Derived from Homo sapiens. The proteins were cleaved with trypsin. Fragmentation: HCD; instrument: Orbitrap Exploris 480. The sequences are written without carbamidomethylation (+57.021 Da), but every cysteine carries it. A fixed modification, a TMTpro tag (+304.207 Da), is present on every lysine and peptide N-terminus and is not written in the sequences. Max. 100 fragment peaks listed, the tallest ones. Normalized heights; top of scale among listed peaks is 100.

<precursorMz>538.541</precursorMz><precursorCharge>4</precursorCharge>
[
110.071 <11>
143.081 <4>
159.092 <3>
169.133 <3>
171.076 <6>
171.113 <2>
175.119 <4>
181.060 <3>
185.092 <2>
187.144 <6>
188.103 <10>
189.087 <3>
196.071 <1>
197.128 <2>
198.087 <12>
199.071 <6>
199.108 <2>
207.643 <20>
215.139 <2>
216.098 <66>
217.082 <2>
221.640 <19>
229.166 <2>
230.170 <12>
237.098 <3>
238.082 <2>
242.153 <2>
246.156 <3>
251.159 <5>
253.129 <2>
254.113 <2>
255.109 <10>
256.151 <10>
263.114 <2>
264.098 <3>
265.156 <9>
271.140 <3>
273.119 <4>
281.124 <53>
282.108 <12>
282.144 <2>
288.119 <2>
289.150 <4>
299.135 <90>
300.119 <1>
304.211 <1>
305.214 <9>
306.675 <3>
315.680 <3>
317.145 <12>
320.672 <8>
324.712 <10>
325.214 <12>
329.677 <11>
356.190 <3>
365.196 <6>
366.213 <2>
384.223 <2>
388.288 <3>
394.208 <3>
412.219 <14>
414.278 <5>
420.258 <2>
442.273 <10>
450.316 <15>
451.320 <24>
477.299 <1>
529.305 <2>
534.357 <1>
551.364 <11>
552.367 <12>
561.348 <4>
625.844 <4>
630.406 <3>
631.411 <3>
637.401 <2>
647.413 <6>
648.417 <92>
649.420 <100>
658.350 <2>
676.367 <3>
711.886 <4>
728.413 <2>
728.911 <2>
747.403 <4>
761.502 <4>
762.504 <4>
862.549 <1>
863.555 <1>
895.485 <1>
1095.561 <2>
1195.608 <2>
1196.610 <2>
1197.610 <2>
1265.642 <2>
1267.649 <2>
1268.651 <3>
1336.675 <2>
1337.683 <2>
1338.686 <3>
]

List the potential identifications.
1. HSEAATAQREEWK | 99%

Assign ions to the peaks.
{"immonium H": 110.071, "immonium W": 159.092, "b1++": 221.640, "b2-H2O++": 256.151, "b2++": 265.156, "cleaved tag": 305.214, "b3-H2O++": 320.672, "b3++": 329.677, "b4-H2O++": 356.190, "b4++": 365.196, "a1": 414.278, "b1": 442.273, "y1": 451.320, "b2": 529.305, "y7++": 625.844, "y2": 637.401, "b3": 658.350, "y8++": 676.367, "y9++": 711.886, "y10++": 747.403, "y4": 895.485}

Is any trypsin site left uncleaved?
Yes: after R9 (1 in all).